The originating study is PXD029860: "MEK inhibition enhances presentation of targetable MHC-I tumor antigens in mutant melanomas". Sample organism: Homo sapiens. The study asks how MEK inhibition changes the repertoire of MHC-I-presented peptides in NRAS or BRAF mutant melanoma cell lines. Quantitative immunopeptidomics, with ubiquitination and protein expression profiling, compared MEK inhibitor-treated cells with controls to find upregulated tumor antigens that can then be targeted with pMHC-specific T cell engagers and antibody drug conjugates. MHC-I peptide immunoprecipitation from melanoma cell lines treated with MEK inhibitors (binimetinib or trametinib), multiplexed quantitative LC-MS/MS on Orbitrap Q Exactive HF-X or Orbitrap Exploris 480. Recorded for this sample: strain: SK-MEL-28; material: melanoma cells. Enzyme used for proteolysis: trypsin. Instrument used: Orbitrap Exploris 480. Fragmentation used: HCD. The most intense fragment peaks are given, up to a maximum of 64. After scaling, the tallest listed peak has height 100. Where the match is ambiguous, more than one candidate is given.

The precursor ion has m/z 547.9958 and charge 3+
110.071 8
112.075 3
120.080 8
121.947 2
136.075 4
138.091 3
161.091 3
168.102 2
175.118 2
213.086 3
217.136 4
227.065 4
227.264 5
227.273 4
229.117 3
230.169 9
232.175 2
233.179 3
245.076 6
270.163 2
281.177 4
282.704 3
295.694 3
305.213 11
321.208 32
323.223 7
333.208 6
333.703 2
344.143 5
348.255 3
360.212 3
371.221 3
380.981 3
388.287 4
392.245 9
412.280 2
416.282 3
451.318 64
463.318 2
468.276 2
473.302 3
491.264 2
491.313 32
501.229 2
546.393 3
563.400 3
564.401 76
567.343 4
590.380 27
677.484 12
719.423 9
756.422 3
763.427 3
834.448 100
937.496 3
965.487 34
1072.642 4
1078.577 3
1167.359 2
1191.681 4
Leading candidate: [TMTpro]-SVVEDMILK[TMTpro]
P(correct): 99%
Formula: C61[13C]14H130N12[15N]4O21S
Precursor mass error: -0.8 ppm
Backbone bonds with an ion: 8 of 8
From protein: YEATS domain-containing protein 2 (YEATS2, Q9ULM3)
Residues: 1354-1362
Specificity: one end was not made by the enzyme
Order not fixed by the main ion series: none
Labelled peaks:
451.318 y1
564.401 y2
282.704 y2(2+)
677.484 y3
392.245 b1
491.313 b2
590.380 b3
719.423 b4
834.448 b5
965.487 b6
1078.577 b7
546.393 y2-H2O
473.302 b2-H2O
463.318 a2
937.496 a6
227.065 ED-H2O internal
229.117 VE internal
245.076 ED internal
344.143 VED internal
305.213 whole tag